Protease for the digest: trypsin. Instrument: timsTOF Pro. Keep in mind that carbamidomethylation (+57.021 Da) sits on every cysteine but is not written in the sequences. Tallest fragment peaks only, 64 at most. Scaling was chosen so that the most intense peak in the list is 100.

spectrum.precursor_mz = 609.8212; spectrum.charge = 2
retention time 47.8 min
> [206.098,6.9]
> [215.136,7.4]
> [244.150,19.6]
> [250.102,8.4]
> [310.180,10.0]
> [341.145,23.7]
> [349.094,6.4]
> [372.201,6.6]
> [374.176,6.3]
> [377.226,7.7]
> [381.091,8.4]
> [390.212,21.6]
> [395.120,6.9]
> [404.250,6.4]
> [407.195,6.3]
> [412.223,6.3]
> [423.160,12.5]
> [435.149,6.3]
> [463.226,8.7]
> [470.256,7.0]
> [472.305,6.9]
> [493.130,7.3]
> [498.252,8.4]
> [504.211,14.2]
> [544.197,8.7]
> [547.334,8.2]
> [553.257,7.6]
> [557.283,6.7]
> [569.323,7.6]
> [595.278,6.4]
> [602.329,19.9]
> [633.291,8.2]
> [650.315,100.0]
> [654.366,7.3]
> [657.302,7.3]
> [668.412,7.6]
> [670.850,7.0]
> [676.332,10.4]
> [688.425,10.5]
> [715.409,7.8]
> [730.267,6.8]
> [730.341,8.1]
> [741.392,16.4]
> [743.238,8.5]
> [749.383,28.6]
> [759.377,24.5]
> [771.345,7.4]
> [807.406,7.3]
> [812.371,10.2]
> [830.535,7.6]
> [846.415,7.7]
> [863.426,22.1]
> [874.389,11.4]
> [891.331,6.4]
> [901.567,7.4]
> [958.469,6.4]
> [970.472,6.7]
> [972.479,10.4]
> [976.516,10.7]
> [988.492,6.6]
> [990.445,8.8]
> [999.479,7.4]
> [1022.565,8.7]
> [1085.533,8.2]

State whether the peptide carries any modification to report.
No.

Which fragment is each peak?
{"y2": 310.18, "y4": 553.26, "y5": 650.32, "y6": 749.38, "y7": 863.43, "y8": 976.52, "b4": 470.26, "b5": 569.32, "y3-NH3": 407.20, "y5-NH3": 633.29, "y7-NH3": 846.42, "a2": 215.14, "internal-PEN": 341.15, "internal-PENY": 504.21}

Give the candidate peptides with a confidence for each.
ELLNVPENYK
P(correct): 0.99
Not ruled out: none in contention